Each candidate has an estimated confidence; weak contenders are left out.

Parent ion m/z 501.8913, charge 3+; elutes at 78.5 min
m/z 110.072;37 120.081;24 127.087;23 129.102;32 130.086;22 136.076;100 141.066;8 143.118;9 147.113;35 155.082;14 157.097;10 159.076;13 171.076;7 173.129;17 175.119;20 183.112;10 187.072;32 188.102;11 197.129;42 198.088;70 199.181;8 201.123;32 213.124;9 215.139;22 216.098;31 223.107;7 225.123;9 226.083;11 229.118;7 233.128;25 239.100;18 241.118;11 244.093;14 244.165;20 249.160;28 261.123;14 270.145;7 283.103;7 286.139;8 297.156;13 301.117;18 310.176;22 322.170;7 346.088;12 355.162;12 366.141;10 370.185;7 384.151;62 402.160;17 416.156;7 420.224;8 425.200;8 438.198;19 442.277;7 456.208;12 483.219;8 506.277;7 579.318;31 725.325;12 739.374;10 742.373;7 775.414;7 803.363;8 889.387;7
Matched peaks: y1 (175.119), y4 (506.277), y5^2 (322.170), y6 (803.363), y4-CH4SO (442.277), b2-H2O (225.123), a2 (215.139), Imm-H (110.072)
Top candidate: ELDDDIC[+57.0215]HLM[+15.9949]AR
ID confidence: strong
Not ruled out: n/a
Modifications: carbamidomethylation on C7 and oxidation on M10
Molecular formula: C60H98N18O23S2
Theoretical neutral mass: 1502.6494 Da
Cleavages seen: 4 of 11
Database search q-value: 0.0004
Source protein: DNA topoisomerase 2 top-2 (top-2, Q23670)
Protein's organism: Caenorhabditis elegans
Neutral mass: 1502.652 Da
Residues whose order the peaks leave open: E1-I6, L9-A11

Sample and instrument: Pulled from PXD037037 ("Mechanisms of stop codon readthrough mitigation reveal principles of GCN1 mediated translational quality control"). Species listed for the study: Caenorhabditis elegans and Homo sapiens. The enzyme used for digestion was trypsin. Fragmentation: HCD; instrument: Q Exactive HF.